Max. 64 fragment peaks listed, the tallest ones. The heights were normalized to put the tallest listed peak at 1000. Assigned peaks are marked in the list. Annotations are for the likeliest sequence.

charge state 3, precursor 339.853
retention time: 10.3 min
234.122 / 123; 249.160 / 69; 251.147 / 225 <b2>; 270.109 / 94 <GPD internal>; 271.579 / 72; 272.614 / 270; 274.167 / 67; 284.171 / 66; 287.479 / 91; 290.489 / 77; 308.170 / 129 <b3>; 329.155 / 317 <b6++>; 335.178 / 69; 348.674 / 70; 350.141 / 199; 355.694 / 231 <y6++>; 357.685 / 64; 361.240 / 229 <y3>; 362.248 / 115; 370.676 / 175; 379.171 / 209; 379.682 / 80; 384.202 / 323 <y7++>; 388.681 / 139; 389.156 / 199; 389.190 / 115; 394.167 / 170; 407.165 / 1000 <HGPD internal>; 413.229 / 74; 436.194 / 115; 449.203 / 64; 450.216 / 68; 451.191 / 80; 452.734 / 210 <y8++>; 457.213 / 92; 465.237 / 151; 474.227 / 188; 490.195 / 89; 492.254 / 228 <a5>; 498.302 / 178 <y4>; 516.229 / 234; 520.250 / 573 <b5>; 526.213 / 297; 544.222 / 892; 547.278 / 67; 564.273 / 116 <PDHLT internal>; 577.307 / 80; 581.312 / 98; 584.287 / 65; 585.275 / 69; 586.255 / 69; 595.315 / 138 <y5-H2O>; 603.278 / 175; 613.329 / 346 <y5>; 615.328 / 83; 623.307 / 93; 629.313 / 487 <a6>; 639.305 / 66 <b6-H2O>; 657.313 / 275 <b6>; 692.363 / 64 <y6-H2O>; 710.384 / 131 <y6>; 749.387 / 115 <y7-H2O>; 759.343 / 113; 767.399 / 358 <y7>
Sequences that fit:
- IHGPDHLTK, probability 99%
Modified residues: none
Calculated mass: 1016.5403 Da
Share of listed intensity explained: 51%
Cleavages seen: 6 of 8
Protein match: Head-to-tail connector protein (17, Q9B0A4)
Protein positions: 51-59
Organism: Mycobacterium phage
Neutral mass: 1016.537 Da
Residues whose order the peaks leave open: L7-K9

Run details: The material is from Mycobacterium phage Bxb1. Highly purified mycobacteriophage Bxb1 particles were digested to identify the proteins associated with the phage particle. A single run of purified phage particles was analysed. Sample details: material: purified phage particles; extract: SDS lysate, S-trap tryptic digest. Peptides were produced with trypsin as the protease. Which instrument? timsTOF Pro 2.